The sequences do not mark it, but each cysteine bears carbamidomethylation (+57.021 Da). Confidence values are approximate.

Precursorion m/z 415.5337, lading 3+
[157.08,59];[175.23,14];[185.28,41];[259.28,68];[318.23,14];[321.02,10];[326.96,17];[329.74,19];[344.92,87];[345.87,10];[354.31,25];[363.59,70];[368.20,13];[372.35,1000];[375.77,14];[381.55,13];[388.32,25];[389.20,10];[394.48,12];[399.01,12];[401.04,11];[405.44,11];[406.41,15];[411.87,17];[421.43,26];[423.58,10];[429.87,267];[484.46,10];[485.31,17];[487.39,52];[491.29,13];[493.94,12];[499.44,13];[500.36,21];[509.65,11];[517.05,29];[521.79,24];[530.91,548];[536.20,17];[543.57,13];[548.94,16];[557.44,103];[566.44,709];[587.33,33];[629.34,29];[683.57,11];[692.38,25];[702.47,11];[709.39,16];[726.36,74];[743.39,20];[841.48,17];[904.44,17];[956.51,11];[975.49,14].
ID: IASDDPEERGR, 0.99
PTMs: none
Error: -0.0 ppm
Bond coverage: 7 of 10
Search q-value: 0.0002
Observed mass: 1243.579 Da
Labelled peaks:
372.35,y6++
566.44,y10++
530.91,y9++
429.87,y7++
557.44,y10-H2O++
726.36,y6-NH3
259.28,y4++
487.39,y8++
185.28,b2
629.34,y5-NH3
354.31,y9+++
388.32,y3
521.79,y9-H2O++
500.36,y4-NH3
743.39,y6

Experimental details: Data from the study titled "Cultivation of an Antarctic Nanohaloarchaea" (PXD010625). Sample conditions: run type: fraction series; organism: Candidatus Nanohaloarchaeum antarcticus with Halorubrum lacusprofundi (enrichment co-culture); material: cells (whole cell protein extract); extract: SDS-PAGE gel slice, in-gel trypsin digest; fraction: gel slice 52-95 kDa. Proteins were subjected to digestion with trypsin. Spectra were acquired on Orbitrap Fusion Lumos. Expect fragment mass errors of up to 0.5 m/z.